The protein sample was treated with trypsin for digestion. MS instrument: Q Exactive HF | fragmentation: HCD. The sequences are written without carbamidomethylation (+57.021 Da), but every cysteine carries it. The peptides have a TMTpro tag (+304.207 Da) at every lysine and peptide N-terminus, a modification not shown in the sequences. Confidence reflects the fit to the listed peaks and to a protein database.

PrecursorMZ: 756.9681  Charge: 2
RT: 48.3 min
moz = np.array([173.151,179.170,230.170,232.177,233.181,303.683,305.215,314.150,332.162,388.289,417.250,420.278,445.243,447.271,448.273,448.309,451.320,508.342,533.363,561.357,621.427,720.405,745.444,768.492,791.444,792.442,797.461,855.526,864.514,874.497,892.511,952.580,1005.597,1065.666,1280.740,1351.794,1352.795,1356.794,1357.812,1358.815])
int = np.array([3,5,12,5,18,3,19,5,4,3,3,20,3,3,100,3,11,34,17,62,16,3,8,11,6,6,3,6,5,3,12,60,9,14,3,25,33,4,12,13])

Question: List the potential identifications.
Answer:
#1 E(+14.02)LPSFLGK [90%]

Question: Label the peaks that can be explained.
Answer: {"448.273": "b1", "561.357": "b2", "952.580": "y6", "508.342": "y2", "420.278": "a1", "305.215": "cleaved tag", "533.363": "a2", "621.427": "y3", "1065.666": "y7", "892.511": "b5", "768.492": "y4", "451.320": "y1", "1005.597": "b6", "745.444": "b4", "855.526": "y5", "864.514": "a5", "314.150": "internal PSF-H2O", "332.162": "internal PSF", "445.243": "internal LPSF", "874.497": "b5-H2O"}

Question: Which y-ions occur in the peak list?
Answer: y1, y2, y3, y4, y5, y6 and y7.